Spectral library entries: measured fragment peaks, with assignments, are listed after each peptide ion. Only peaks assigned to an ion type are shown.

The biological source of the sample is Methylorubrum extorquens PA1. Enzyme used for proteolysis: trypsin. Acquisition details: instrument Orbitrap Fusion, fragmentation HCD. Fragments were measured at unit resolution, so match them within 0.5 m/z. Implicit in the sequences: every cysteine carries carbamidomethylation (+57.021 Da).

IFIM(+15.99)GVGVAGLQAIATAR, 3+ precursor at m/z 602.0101
962.5|160 b10+i
961.6|304 b10
904.6|207 b9
833.4|152 b8
734.4|594 b7
731.5|255 y7+i
730.5|999 y7
677.5|291 b6
637.6|184 b13(2+)
532.4|238 y5+i
531.3|829 y5
521.4|198 b4
450.8|138 y9(2+)
419.2|264 y4+i
418.3|775 y4
400.3|139 y4-H2O
347.2|318 y3
233.3|202 a2
175.1|305 y1
120.2|244 imm F
Assignment confidence: 0.99

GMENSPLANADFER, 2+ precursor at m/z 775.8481
1233.7|65 y11
1119.5|219 y10
1033.6|158 y9+i
1032.6|999 y9
935.6|146 y8
823.2|88 y7+i
822.4|450 y7
805.5|70 y7-NH3
766.8|96 precursor-H2O(2+)
751.4|410 y6
637.4|182 y5
566.2|56 y4
560.2|99 y10(2+)
519.2|84 b5
516.7|443 y9(2+)
502.3|89 b5-NH3
501.3|58 b5-H2O
451.2|135 y3
175.2|95 y1
161.0|81 a2
Assignment confidence: 0.99

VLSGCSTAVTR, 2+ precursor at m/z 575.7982
939.5|250 y9+i
938.5|961 y9
852.4|60 y8+i
851.4|290 y8
794.5|106 y7
635.3|84 y6+i
634.4|254 y6
566.6|171 precursor-H2O(2+)
547.3|97 y5
518.3|46 b5+i
517.4|146 b5
469.8|87 y9(2+)
446.2|124 y4
397.7|105 y7(2+)
375.2|61 y3
300.1|77 b3
276.1|110 y2
213.2|450 b2
185.2|999 a2
175.1|75 y1
Assignment confidence: 0.99